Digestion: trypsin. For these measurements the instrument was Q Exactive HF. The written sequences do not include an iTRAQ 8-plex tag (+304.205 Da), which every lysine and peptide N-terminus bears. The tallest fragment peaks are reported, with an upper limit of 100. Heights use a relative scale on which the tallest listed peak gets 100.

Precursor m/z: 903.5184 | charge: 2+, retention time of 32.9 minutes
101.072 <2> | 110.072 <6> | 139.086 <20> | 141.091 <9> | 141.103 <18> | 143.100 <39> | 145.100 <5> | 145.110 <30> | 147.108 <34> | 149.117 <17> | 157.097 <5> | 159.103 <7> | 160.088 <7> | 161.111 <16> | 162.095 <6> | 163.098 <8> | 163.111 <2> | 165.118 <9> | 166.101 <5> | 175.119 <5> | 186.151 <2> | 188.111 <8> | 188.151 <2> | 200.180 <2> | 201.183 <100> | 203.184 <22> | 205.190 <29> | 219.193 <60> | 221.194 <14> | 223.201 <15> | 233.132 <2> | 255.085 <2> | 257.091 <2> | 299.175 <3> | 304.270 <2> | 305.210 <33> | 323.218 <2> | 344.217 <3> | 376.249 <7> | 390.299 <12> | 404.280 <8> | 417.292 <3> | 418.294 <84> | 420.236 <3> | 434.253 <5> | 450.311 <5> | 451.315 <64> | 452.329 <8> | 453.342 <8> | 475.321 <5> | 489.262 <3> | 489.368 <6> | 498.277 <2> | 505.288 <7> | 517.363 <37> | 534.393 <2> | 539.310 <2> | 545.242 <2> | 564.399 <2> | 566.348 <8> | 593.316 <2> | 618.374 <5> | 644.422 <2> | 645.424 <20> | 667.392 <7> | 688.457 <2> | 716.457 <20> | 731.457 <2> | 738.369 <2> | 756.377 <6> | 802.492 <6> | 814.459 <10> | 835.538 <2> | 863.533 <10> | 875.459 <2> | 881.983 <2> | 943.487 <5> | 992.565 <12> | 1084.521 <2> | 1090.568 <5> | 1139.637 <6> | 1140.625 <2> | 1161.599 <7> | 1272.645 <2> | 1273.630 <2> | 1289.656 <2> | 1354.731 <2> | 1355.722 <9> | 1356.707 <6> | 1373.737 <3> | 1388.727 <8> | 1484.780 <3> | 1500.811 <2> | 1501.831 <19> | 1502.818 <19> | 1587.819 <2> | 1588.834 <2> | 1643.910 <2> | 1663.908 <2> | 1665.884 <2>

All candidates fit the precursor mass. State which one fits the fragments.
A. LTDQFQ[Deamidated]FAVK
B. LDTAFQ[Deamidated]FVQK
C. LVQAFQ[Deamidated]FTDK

C

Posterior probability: 99%
Identified fragments: 101.072: Q immonium | 305.210: tag ion | 390.299: a_1 | 418.294: b_1 | 451.315: y_1 | 489.368: a_2 | 517.363: b_2 | 566.348: y_2 | 645.424: b_3 | 667.392: y_3 | 716.457: b_4 | 814.459: y_4 | 863.533: b_5 | 943.487: y_5 | 992.565: b_6 | 1090.568: y_6 | 1139.637: b_7 | 1161.599: y_7 | 1272.645: y_8-NH3 | 1289.656: y_8 | 1355.722: b_9 | 1388.727: y_9